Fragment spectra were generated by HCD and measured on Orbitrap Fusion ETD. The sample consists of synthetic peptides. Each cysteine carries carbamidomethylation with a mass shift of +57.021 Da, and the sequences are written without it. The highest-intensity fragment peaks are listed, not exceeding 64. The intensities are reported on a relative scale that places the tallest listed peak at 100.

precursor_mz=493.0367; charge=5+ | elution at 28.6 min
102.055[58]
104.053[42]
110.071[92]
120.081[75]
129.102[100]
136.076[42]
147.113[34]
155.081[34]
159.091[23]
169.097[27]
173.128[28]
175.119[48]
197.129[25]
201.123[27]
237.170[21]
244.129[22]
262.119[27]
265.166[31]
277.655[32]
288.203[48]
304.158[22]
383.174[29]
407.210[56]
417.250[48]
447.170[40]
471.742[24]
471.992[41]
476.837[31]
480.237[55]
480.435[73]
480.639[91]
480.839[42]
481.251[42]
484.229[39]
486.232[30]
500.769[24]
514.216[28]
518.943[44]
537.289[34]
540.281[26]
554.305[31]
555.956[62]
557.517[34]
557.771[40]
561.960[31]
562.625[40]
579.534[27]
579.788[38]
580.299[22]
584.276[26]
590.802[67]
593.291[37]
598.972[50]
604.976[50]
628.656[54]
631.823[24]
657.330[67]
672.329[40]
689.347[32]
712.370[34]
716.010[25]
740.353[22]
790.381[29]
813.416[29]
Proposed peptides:
#1 M(ox)PAMMAEELKKEQDTSAHLER	weak, 45%
#2 MPAM(ox)MAEELKKEQDTSAHLER	very weak, 35%
#3 MPAMM(ox)AEELKKEQDTSAHLER	very weak, 20%
These differ only in where the modification sits.
Peak labels, taking the likeliest candidate: 102.06 immonium E, 104.05 immonium M, 110.07 immonium H, 175.12 y1, 277.66 y4++, 304.16 y2, 383.17 b4-CH4SO, 407.21 y7++, 417.25 y3, 447.17 b4, 480.24 precursor-CH4SO^5, 480.44 precursor-CH4SO^5 M+1, 480.64 precursor-CH4SO^5 M+2, 480.84 precursor-CH4SO^5 M+3, 481.25 y12+++, 514.22 b5-CH4SO, 518.94 y13+++, 537.29 y4-NH3, 554.31 y4, 561.96 y14+++, 584.28 y10-H2O++, 593.29 y10++, 604.98 y15+++, 628.66 y16+++, 657.33 y11++, 672.33 y17+++, 712.37 y6, 716.01 y18+++, 813.42 y7